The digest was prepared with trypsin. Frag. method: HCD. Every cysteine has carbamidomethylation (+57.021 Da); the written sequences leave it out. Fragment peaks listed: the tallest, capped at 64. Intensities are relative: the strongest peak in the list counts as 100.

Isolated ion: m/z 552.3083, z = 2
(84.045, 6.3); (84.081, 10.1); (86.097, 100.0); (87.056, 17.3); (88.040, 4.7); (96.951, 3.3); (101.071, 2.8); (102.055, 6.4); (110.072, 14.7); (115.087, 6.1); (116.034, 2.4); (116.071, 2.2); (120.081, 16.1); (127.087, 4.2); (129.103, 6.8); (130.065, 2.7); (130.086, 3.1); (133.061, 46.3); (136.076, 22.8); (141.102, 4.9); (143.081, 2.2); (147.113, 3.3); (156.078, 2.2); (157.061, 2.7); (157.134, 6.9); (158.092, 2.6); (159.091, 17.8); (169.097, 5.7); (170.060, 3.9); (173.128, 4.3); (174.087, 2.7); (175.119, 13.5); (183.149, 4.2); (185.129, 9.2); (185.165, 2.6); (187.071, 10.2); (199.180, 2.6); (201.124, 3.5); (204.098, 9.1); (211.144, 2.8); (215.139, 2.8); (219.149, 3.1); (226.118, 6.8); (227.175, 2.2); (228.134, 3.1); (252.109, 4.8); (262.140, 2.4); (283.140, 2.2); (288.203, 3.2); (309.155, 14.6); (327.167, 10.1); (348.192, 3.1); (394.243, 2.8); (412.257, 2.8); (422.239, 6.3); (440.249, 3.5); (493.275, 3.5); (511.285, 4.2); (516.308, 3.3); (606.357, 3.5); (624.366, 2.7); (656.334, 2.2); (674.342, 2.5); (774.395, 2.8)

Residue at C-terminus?
It is asparagine (N).

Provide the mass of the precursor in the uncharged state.
1102.602 Da; that is (m/z − 1.00728) times 2.

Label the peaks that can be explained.
y1+ +N 133.061
y2+ +A 204.098
b2+ +LP 211.144
b5+ +AGT 440.249
b7+ +IA 624.366
y1-NH3+ 116.034
y2-NH3+ 187.071
b5-H2O+ 422.239
b7-H2O+ 606.357
a2+ 183.149
a5+ 412.257
internal PA-CO 141.102
internal IA-CO 157.134
internal PA 169.097
internal IA 185.129
internal TI 215.139
internal PAG 226.118
internal PAGT 327.167
internal IAY 348.192
internal PAGTIA 511.285
L/I immonium 86.097
N immonium 87.056
Y immonium 136.076

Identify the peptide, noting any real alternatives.
LPAGTIAYLAN
Certainty: 0.95

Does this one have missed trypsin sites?
It has none.